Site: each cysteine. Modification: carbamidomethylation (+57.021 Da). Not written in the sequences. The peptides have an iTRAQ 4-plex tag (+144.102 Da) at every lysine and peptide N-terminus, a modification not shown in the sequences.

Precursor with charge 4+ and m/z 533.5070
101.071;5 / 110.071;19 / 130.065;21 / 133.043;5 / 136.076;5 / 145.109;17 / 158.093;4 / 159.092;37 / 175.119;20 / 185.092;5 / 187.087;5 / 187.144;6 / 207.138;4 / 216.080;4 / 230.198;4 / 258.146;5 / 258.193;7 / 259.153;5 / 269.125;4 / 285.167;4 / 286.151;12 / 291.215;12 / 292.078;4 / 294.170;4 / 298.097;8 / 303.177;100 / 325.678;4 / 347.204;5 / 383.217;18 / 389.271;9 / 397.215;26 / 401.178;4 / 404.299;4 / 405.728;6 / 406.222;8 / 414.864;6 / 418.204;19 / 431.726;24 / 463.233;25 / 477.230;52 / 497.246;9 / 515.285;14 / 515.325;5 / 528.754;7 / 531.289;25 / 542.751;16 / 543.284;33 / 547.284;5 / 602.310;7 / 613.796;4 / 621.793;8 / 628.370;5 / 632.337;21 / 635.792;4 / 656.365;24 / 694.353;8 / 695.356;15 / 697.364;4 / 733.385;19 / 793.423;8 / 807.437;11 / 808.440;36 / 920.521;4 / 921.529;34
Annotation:
y1+ +R 175.119
y2+ +Q 303.177
y3+ +D 418.204
y4+ +L 531.289
y5+ +T 632.337
y6+ +T 733.385
b1+ +N 259.153
b2+ +F 406.222
b3+ +H 543.284
b4+ +I 656.365
b5+ +H 793.423
b5++ 397.215
b6++ +C 477.230
b7++ +M 542.751
b8++ +W 635.792
y1-NH3+ 158.093
y2-H2O+ 285.167
y2-NH3+ 286.151
y3-NH3+ 401.178
a3+ 515.285
a4+ 628.370
int CM 292.078
int HC 298.097
imm(Q) 101.071
imm(H) 110.071
imm(C(cam)) 133.043
imm(W) 159.092
cleaved tag 145.109
Matches: {"NFHIHCMWQTTLDQR": 0.99}
Formula: C90[13C]3H139N28[15N]O25S2; Mass error: -1.0 ppm; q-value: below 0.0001; Source protein: Cilia- and flagella-associated protein 141 (Cfap141, Q9D9D9); Protein positions: 28-42; Taxon: Mus musculus

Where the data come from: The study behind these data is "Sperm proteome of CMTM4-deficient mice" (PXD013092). The sample was prepared from Mus musculus. Recorded for this sample: material: sperm; itraq mix: Cmtm4 knockout and wild type. For digestion, trypsin was used. Recorded on Q Exactive.